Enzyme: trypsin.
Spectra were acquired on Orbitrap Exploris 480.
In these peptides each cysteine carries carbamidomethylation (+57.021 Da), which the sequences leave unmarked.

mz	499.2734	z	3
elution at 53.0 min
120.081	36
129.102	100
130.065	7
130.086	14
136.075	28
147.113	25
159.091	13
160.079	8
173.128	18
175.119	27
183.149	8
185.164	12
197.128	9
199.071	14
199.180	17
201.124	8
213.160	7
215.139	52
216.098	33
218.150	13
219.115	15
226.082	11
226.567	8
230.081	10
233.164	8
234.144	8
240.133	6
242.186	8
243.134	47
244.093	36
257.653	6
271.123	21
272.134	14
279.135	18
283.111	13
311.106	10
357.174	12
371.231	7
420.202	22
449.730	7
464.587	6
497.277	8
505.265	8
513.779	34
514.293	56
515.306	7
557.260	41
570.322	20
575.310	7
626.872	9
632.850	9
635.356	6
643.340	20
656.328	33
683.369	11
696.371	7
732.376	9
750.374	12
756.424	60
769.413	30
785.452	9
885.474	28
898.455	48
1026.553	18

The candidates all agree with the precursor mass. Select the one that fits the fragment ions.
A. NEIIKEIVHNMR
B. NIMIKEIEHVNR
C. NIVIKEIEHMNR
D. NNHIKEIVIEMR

Best fit: A

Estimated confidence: near certain
Ion assignments: y(1) 175.119, y(3) 420.202, y(4) 557.260, y(4)++ 279.135, y(5) 656.328, y(6) 769.413, y(7) 898.455, y(7)++ 449.730, y(8) 1026.553, y(8)++ 513.779, y(9)++ 570.322, b(2) 244.093, b(3) 357.174, y(8)-NH3++ 505.265, b(2)-H2O 226.082, a(2) 216.098, int IKE 371.231